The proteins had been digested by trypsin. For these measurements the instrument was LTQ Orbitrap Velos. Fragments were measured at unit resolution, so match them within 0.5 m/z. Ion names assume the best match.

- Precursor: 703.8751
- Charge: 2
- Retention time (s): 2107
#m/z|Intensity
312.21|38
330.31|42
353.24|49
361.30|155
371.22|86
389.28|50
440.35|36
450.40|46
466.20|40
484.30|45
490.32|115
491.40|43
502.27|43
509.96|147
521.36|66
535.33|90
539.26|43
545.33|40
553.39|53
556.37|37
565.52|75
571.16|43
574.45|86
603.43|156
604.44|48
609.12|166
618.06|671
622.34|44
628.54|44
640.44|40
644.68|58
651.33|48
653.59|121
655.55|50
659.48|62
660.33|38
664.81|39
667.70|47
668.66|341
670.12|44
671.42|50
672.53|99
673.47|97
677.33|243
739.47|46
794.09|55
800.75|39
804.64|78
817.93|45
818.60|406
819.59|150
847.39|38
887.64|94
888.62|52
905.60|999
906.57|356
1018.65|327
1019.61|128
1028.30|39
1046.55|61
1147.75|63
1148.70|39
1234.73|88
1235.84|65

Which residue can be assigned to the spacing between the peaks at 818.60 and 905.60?
The gap amounts to 87.00; the matching residue is serine (S) at residue mass 87.03.

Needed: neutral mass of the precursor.
The m/z less the proton mass (1.00728), all multiplied by 2, is 1405.736 Da.

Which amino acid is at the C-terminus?
Arginine, i.e. R.

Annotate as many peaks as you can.
y3 (361.30), y4 (490.32), y5 (603.43), y7 (818.60), y8 (905.60), y9 (1018.65), y9++ (509.96), y10 (1147.75), y10++ (574.45), y11 (1234.73), y11++ (618.06), y12++ (653.59), b4 (389.28), b5 (502.27), b10 (1046.55), y6-H2O (672.53), y8-H2O (887.64), y11-H2O++ (609.12), b4-H2O (371.22), b5-H2O (484.30), y4 13C (491.40), y5 13C (604.44), y7 13C (819.59), y8 13C (906.57), y9 13C (1019.61), y10 13C (1148.70), y11 13C (1235.84)

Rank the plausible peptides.
1) TASELSKSLESVR, probability 99%

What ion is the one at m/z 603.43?
m/z 603.43 is due to y5, that is, the last 5 residues (LESVR), charge 1+.

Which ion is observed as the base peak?
You are looking at y8 at m/z 905.60, which corresponds to the last 8 residues (SKSLESVR), charge 1+.

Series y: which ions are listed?
y3, y4, y5, y7, y8, y9, y10, y11 and y12.

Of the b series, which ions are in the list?
b4, b5 and b10.